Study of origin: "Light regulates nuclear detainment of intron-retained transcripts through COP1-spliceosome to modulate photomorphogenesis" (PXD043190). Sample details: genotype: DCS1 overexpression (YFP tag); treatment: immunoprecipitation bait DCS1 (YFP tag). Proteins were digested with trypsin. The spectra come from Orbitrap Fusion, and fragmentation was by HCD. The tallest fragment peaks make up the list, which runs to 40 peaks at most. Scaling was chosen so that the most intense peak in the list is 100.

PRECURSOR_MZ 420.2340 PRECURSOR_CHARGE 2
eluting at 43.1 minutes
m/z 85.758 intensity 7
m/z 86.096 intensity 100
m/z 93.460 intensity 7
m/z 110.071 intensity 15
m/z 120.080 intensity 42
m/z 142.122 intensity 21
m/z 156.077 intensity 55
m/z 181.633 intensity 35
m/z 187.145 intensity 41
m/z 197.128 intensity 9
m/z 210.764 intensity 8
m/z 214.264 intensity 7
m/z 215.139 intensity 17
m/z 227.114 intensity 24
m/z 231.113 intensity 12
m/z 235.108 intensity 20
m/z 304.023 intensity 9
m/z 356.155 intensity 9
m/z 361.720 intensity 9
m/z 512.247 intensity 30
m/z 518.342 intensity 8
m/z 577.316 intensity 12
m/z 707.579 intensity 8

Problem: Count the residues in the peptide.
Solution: It has 8 residues.

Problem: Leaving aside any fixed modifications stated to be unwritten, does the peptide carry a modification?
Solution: None to report.

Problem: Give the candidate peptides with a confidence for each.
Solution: ITIGVEAH
Confidence: confident

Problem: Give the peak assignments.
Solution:
156.077 → y(1)
227.114 → y(2)
356.155 → y(3)
512.247 → y(5)
215.139 → b(2)
197.128 → b(2)-H2O
187.145 → a(2)
86.096 → imm L/I
110.071 → imm H

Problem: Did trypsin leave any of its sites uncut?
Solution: Zero.

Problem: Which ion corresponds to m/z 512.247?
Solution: The signal at m/z 512.247 is annotated y(5): the last 5 residues (GVEAH), charge 1+.